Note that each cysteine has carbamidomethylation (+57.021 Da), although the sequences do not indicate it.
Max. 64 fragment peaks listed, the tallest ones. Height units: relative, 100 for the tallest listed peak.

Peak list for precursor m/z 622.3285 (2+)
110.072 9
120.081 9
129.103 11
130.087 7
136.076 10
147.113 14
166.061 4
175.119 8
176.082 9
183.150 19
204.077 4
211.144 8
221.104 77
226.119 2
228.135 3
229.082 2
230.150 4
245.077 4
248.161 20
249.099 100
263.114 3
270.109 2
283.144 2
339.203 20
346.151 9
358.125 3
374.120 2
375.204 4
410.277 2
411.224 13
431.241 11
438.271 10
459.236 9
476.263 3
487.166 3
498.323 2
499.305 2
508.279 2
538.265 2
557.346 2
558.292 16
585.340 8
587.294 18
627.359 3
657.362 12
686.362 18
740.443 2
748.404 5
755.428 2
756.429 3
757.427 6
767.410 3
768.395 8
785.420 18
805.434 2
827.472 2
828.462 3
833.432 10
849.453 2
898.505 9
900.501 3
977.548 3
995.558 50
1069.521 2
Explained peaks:
110.07: Imm-H
120.08: Imm-F
129.10: y1-H2O+
130.09: y1-NH3+
136.08: Imm-Y
147.11: y1+
183.15: internal-PI-CO
211.14: internal-PI
221.10: a2+
228.14: internal-QV
230.15: y2-H2O+
248.16: y2+
249.10: b2+
339.20: internal-PIQ
346.15: b3+
375.20: internal-QVF
411.22: y3+
431.24: a4+
438.27: internal-PIQV
459.24: b4+
476.26: internal-HPIQ
538.27: internal-QVFY
558.29: y4+
585.34: internal-PIQVF
587.29: b5+
657.36: y5+
686.36: b6+
748.40: internal-PIQVFY
767.41: y6-H2O+
768.40: y6-NH3+
785.42: y6+
805.43: a7+
833.43: b7+
898.51: y7+
977.55: y8-H2O+
995.56: y8+
Candidate peptides:
#1 [-17.0265]-QHPIQVFYTK [99%]
Modified residues: cyclisation to pyroglutamate on the N-terminus
Elemental formula: C60H86N14O15
Theoretical neutral mass: 1242.6397 Da
Precursor mass error: +2.2 ppm
Protein's organism: Homo sapiens
Measured neutral mass: 1242.642 Da
Residues whose order the peaks leave open: Q1-H2

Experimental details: The biological source of the sample is Homo sapiens. Sample details: strain: HEK293T; material: cells; method: Q Exactive, data-dependent MS/MS. The digestion used trypsin. Frag. method: HCD.